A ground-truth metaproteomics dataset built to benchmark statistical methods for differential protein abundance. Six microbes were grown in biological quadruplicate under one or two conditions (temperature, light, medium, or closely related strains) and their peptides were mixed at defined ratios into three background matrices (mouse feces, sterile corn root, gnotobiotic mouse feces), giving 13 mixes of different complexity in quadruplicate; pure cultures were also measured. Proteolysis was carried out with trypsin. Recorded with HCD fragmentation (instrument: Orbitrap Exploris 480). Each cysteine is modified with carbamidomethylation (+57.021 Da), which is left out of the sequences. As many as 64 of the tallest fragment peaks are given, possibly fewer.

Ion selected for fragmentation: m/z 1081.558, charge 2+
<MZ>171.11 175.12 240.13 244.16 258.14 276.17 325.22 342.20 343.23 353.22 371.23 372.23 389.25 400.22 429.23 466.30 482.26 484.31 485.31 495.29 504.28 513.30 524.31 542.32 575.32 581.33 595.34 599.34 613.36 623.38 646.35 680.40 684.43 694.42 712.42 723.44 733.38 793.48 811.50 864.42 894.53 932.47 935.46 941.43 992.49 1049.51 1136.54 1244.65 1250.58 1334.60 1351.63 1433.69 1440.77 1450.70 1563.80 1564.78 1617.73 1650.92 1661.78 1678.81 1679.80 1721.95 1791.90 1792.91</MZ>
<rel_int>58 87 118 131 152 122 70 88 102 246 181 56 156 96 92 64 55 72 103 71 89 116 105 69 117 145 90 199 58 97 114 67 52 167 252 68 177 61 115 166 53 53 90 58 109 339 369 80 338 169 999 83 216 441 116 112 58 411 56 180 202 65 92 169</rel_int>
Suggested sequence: AVSILDLVTNSGGAMSAADITR
Reliability: 0.99
Modifications: none
Molecular formula: C90H156N26O33S
Theoretical neutral mass: 2161.1049 Da
Explained intensity: 72%
Measured neutral mass: 2161.101 Da
Identified fragments:
171.11: b2
175.12: y1
240.13: b3-18
258.14: b3
276.17: y2
342.20: int(ILD)
343.23: a4
353.22: b4-18
371.23: b4
372.23: y3-17
389.25: y3
429.23: int(SILD)
466.30: b5-18
484.31: b5
504.28: y4
575.32: y5
581.33: b6-18
599.34: b6
646.35: y6
684.43: a7
694.42: b7-18
712.42: b7
733.38: y7
793.48: b8-18
811.50: b8
864.42: y8
894.53: b9-18
935.46: y9
992.49: y10
1049.51: y11
1136.54: y12
1250.58: y13
1334.60: y14-17
1351.63: y14
1450.70: y15
1661.78: y17-17
1678.81: y17
1791.90: y18
1792.91: y18 iso1
Probably mixed in: LTGVAAPLPVVNVDTDMIIPK, charge 2, m/z 1082.11; its peaks: y2 244.16, b6 513.30, b8 723.44, y8 932.47, y11 1244.65, y13 1440.77, y15 1650.92, y16 1721.95